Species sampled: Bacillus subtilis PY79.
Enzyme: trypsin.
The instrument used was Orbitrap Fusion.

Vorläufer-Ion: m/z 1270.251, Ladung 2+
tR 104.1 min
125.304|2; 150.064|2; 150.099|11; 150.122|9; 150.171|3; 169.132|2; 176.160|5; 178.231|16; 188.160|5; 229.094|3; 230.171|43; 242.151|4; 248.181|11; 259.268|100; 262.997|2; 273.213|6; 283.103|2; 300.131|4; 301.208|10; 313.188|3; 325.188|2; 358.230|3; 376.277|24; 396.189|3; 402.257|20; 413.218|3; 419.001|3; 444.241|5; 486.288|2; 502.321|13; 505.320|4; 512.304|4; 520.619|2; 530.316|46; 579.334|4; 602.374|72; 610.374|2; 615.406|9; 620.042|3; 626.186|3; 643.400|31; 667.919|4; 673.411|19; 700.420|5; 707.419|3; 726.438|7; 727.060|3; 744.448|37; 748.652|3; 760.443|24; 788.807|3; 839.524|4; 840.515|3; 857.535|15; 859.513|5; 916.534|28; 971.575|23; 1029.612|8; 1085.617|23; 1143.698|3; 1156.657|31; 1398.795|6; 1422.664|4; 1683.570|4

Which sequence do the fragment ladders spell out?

The 2+ precursor ion, m/z 1270.251, has neutral mass 2538.487 Da.

Take water plus a proton (19.018) as the start and read the y series from the C-terminus:
y1 376.277: +357.259 = K(+229.16)
y2 505.320: +129.043 = E
y3 602.374: +97.054 = P
y4 673.411: +71.037 = A
y5 760.443: +87.032 = S
y6 859.513: +99.070 = V
y7 916.534: +57.021 = G
y8 1029.612: +113.078 = L/I
MH+ exceeds the last y ion by 1509.88, corresponding to a gap, left open

With a proton (1.007) as the starting point, the b ladder from the N-terminus reads:
b1 301.208: +300.201 = A with the terminal +229.16
b2 402.257: +101.049 = T
b3 530.316: +128.059 = Q
b4 643.400: +113.084 = L/I
b5 744.448: +101.048 = T
b6 857.535: +113.087 = L/I
b7 971.575: +114.040 = N
b8 1085.617: +114.042 = N
b9 1156.657: +71.040 = A

Between the cleavages of b 1156.657 and y 1029.612, by the precursor mass: 354.23 = a gap, left open

Together the steps give [+229.1629]-ATQLTLNNA[gap 354.23]LGVSAPEK[+229.1629], with each open stretch written as its mass. Mass does not tell L from I, so L stands for either.

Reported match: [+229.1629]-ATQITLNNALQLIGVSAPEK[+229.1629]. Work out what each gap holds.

- LQL: calculated 354.227, observed 354.23
Total: 2538.479 Da calculated, 2538.487 Da from the precursor.

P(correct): 99%
Peaks accounted for: 376.277: y1, 505.320: y2, 602.374: y3, 673.411: y4, 760.443: y5, 859.513: y6, 916.534: y7, 1029.612: y8, 301.208: b1, 402.257: b2, 530.316: b3, 643.400: b4, 744.448: b5, 857.535: b6, 971.575: b7, 1085.617: b8, 1156.657: b9, 512.304: b3-H2O, 726.438: b5-H2O, 839.524: b6-H2O, 273.213: a1, 502.321: a3, 615.406: a4, 229.094: int. NN, 242.151: int. QI, 300.131: int. NNA, 313.188: int. ALQ, 413.218: int. LNNA, 230.171: whole tag